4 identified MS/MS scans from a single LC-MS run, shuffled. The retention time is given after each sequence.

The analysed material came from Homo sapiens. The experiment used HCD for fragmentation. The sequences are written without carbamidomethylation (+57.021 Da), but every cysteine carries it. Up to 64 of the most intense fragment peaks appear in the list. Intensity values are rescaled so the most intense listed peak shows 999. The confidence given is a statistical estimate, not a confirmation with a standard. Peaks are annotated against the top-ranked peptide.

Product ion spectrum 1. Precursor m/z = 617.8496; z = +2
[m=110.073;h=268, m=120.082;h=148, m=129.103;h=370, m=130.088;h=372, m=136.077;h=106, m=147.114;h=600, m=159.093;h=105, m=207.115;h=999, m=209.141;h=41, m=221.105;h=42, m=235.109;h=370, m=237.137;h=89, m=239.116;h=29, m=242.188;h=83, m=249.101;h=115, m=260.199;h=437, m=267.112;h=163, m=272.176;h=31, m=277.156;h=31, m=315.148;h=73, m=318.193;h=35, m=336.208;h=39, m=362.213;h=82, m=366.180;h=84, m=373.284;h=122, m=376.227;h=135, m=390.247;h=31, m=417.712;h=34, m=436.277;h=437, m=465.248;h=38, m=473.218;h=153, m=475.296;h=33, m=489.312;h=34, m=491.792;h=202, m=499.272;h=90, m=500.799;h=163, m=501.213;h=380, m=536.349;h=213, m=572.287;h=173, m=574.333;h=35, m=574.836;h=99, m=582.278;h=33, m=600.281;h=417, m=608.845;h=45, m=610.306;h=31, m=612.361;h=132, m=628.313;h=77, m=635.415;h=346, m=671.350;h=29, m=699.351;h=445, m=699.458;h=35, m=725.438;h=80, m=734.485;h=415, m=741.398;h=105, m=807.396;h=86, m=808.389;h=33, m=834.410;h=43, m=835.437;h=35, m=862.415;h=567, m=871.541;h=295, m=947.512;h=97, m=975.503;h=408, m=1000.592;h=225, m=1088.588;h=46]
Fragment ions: 147.114 [y1+ +K]; 260.199 [y2+ +L]; 373.284 [y3+ +L]; 536.349 [y4+ +Y]; 635.415 [y5+ +V]; 734.485 [y6+ +V]; 871.541 [y7+ +H]; 436.277 [y7++]; 1000.592 [y8+ +E]; 500.799 [y8++]; 574.333 [y9++ +F]; 235.109 [b2+ +SF]; 501.213 [b4+ +EH]; 600.281 [b5+ +V]; 699.351 [b6+ +V]; 862.415 [b7+ +Y]; 975.503 [b8+ +L]; 1088.588 [b9+ +L]; 129.103 [y1-H2O+]; 130.088 [y1-NH3+]; 242.188 [y2-H2O+]; 491.792 [y8-H2O++]; 207.115 [a2+]; 473.218 [a4+]; 572.287 [a5+]; 608.845 [prec-H2O++]; 209.141 [int HV-CO]; 237.137 [int HV]; 239.116 [int EH-CO]; 249.101 [int EH-H2O]; 267.112 [int EH]; 277.156 [int YL]; 336.208 [int HVV]; 362.213 [int VVY]; 366.180 [int EHV]; 376.227 [int VYL]; 465.248 [int EHVV]; 475.296 [int VVYL]; 489.312 [int VYLL]; 499.272 [int HVVY]; 110.073 [Imm-H]; 120.082 [Imm-F]; 136.077 [Imm-Y]
Peptide call: SFEHVVYLLK (confidence 99%)
Elution time: 48.9 minutes

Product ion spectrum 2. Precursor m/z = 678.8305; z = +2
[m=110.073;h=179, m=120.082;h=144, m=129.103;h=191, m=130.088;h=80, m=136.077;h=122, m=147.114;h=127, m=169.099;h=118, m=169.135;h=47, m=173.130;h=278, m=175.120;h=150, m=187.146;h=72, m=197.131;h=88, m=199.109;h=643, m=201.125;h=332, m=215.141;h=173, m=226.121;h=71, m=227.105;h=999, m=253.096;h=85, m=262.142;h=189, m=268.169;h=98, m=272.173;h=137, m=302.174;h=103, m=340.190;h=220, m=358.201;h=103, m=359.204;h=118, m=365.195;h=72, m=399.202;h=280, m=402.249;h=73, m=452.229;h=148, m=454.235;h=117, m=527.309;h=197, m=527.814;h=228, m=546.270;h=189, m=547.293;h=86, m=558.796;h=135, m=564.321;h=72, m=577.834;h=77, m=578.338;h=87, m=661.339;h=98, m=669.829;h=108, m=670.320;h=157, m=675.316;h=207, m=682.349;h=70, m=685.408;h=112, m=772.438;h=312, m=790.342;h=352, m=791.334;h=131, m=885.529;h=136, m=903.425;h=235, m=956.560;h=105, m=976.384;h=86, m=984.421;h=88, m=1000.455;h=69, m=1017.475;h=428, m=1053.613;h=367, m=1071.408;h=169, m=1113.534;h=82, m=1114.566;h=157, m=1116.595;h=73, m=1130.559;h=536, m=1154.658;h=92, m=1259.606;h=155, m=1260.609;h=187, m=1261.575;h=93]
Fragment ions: 147.114 [y1+ +K]; 262.142 [y2+ +D]; 399.202 [y3+ +H]; 546.270 [y4+ +F]; 675.316 [y5+ +Q[Deamidated]]; 790.342 [y6+ +D]; 903.425 [y7+ +L]; 1017.475 [y8+ +N]; 1130.559 [y9+ +L]; 1259.606 [y10+ +E]; 227.105 [b2+ +PE]; 340.190 [b3+ +L]; 454.235 [b4+ +N]; 682.349 [b6+ +LD]; 129.103 [y1-H2O+]; 130.088 [y1-NH3+]; 1000.455 [y8-NH3+]; 1113.534 [y9-NH3+]; 199.109 [a2+]; 669.829 [prec-H2O++]; 670.320 [prec-NH3++]; 253.096 [int HD]; 110.073 [Imm-H]; 120.082 [Imm-F]; 1260.609 [y10+ M+1]
Peptide call: PELNLDQ[Deamidated]FHDK (confidence 99%)
Elution time: 40.6 minutes

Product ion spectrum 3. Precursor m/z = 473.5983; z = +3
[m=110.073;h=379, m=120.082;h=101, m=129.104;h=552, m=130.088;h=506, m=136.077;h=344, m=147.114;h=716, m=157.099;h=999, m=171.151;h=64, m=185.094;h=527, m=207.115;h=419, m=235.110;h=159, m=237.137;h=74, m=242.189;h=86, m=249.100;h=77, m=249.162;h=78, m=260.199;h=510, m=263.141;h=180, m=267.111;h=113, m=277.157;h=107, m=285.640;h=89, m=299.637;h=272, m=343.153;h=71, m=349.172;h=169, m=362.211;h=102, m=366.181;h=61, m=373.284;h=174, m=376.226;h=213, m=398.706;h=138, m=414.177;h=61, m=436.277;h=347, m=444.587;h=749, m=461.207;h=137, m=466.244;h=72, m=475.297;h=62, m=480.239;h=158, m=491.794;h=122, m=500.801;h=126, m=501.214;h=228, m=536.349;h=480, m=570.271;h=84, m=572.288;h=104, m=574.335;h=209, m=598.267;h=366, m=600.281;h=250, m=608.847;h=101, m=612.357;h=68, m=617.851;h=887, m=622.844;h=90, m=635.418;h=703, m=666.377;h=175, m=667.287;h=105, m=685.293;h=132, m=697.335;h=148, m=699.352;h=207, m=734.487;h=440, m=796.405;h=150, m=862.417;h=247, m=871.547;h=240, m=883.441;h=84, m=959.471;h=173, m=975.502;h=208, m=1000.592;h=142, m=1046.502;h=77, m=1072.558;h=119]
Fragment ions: 147.114 [y1+ +K]; 260.199 [y2+ +L]; 373.284 [y3+ +L]; 536.349 [y4+ +Y]; 635.418 [y5+ +V]; 734.487 [y6+ +V]; 871.547 [y7+ +H]; 436.277 [y7++]; 1000.592 [y8+ +E]; 500.801 [y8++]; 574.335 [y9++ +F]; 617.851 [y10++ +S]; 666.377 [y11++ +P]; 444.587 [y11+++]; 185.094 [b2+ +SP]; 343.153 [b6++]; 883.441 [b8+ +VV]; 1046.502 [b9+ +Y]; 129.104 [y1-H2O+]; 130.088 [y1-NH3+]; 242.189 [y2-H2O+]; 491.794 [y8-H2O++]; 608.847 [y10-H2O++]; 667.287 [b6-H2O+]; 157.099 [a2+]; 207.115 [int SF-CO]; 235.110 [int SF]; 237.137 [int HV]; 249.100 [int EH-H2O]; 249.162 [int YL-CO]; 263.141 [int VY]; 267.111 [int EH]; 277.157 [int YL]; 362.211 [int VVY]; 366.181 [int EHV]; 376.226 [int VYL]; 461.207 [int PSFE]; 475.297 [int VVYL]; 501.214 [int SFEH]; 598.267 [int PSFEH]; 697.335 [int PSFEHV]; 110.073 [Imm-H]; 120.082 [Imm-F]; 136.077 [Imm-Y]
Peptide call: SPSFEHVVYLLK (confidence 99%)
Elution time: 49.3 minutes

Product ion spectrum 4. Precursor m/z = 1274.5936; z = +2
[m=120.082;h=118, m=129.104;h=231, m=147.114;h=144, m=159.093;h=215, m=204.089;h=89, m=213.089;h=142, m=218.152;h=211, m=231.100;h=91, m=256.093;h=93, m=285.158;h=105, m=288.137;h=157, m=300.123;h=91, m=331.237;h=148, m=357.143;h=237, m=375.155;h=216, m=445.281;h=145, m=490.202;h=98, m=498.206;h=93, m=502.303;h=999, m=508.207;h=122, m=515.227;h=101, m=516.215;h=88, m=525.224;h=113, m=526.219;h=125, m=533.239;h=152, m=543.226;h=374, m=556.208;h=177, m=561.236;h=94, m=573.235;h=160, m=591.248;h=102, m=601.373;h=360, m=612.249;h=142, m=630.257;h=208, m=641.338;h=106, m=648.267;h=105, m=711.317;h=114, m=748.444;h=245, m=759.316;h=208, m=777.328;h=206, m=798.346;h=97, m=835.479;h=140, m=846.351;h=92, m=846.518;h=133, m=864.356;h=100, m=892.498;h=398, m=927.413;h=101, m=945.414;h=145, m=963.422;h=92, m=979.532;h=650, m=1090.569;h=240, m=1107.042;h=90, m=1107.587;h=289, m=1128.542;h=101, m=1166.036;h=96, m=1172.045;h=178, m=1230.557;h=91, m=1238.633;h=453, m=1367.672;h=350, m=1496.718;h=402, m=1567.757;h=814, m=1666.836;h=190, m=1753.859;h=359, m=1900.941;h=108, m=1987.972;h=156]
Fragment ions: 147.114 [y1+ +K]; 218.152 [y2+ +A]; 331.237 [y3+ +L]; 445.281 [y4+ +N]; 502.303 [y5+ +G]; 601.373 [y6+ +V]; 748.444 [y7+ +F]; 835.479 [y8+ +S]; 892.498 [y9+ +G]; 979.532 [y10+ +S]; 1107.587 [y11+ +Q]; 1238.633 [y12+ +M]; 1367.672 [y13+ +E]; 1496.718 [y14+ +E]; 1567.757 [y15+ +A]; 1666.836 [y16+ +V]; 1753.859 [y17+ +S]; 1900.941 [y18+ +F]; 1987.972 [y19+ +S]; 375.155 [b4+]; 561.236 [b5+ +W]; 648.267 [b6+ +S]; 129.104 [y1-H2O+]; 1090.569 [y11-NH3+]; 256.093 [b3-H2O+]; 357.143 [b4-H2O+]; 543.226 [b5-H2O+]; 630.257 [b6-H2O+]; 777.328 [b7-H2O+]; 864.356 [b8-H2O+]; 963.422 [b9-H2O+]; 533.239 [a5+]; 213.089 [int ET-H2O]; 231.100 [int ET]; 285.158 [int GNL]; 288.137 [int TW]; 120.082 [Imm-F]; 159.093 [Imm-W]
Peptide call: GSETWSFSVAEEMQSGSFVGNLAK (confidence 99%)
Elution time: 58.1 minutes